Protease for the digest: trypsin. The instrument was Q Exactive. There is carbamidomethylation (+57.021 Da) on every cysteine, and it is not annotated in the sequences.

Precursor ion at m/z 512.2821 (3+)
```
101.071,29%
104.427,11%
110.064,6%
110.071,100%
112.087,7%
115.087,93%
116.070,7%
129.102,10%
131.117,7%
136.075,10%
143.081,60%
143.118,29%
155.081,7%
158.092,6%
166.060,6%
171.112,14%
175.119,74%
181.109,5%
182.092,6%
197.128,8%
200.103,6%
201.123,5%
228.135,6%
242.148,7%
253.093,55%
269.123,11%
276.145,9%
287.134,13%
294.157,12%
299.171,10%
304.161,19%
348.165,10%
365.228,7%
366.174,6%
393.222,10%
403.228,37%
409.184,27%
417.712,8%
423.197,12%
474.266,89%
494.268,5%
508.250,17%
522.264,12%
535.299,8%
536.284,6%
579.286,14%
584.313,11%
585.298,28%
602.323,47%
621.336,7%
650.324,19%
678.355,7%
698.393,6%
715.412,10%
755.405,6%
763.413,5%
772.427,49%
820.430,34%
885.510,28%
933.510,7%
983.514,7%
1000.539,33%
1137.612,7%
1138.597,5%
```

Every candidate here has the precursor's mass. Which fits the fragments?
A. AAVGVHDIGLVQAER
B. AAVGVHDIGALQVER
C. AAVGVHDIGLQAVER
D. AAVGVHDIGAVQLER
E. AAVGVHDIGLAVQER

C, AAVGVHDIGLQAVER.

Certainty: 99%
Fragment annotation:
mz,ion
110.071,Imm-H
115.087,a2
474.266,y4
175.119,y1
143.081,b2
253.093,internal HD
772.427,y7
602.323,y5
403.228,y3
820.430,b9
1000.539,y9
143.118,internal AV-28
101.071,Imm-Q
885.510,y8
585.298,y5-17
409.184,internal GVHD
304.161,y2
650.324,b7
171.112,internal AV
287.134,y2-17
294.157,internal GVH
423.197,internal HDIG
584.313,y5-18
299.171,b4
393.222,internal VGVH
715.412,y6
535.299,b6
1137.612,y10
933.510,b10
242.148,b3
112.087,Imm-R-17
983.514,y9-17
366.174,internal HDI
200.103,internal QA
158.092,y1-17
755.405,y7-17
698.393,y6-17
228.135,internal AVG
763.413,b8